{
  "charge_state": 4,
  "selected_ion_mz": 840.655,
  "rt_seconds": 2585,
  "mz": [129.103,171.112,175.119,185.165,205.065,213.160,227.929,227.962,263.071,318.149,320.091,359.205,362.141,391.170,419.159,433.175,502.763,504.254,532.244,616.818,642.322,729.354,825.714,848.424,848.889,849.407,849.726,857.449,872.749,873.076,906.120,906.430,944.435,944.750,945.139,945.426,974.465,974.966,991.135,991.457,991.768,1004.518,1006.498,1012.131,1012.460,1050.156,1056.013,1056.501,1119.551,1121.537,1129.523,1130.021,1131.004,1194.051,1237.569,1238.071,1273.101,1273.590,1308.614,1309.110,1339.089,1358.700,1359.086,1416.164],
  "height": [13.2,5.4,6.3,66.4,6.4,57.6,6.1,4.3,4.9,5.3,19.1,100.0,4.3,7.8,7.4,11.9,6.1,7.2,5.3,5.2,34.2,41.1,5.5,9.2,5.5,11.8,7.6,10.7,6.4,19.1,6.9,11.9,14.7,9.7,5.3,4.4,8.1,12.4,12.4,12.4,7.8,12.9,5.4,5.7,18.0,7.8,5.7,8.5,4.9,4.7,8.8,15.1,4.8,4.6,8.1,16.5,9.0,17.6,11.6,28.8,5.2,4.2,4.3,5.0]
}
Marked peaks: 175.119 [y1] | 359.205 [y3] | 642.322 [y6] | 729.354 [y7] | 857.449 [y8] | 1004.518 [y9] | 502.763 [y9++] | 1119.551 [y10] | 616.818 [y11++] | 848.424 [y15++] | 974.465 [y17++] | 1129.523 [y19++] | 1194.051 [y20++] | 1237.569 [y21++] | 1308.614 [y23++] | 1012.131 [y27+++] | 213.160 [b2] | 185.165 [a2] | 171.112 [int. IG] | 205.065 [int. GM(ox)] | 263.071 [int. M(ox)D] | 318.149 [int. IGM(ox)] | 320.091 [int. GM(ox)D] | 362.141 [int. M(ox)DV] | 419.159 [int. GM(ox)DV] | 433.175 [int. IGM(ox)D] | 974.966 [y17++ iso1] | 1012.460 [y27+++ iso1] | 1130.021 [y19++ iso1] | 1238.071 [y21++ iso1] | 1309.110 [y23++ iso1]
Hits: {"IVIGM(ox)DVAASEFYHDGKYDLDFKSPADPSR": 0.99}
PTMs: oxidation on M5
Theoretical neutral mass: 3358.5816 Da
Matched intensity: 68%
Backbone bonds with an ion: 16 of 29
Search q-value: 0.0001
Protein's organism: Heterocephalus glaber

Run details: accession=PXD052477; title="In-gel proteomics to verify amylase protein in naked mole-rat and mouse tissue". Species in the dataset: Mus musculus and Heterocephalus glaber. The protease here was trypsin. Spectra from Orbitrap Exploris 480, fragmentation method HCD.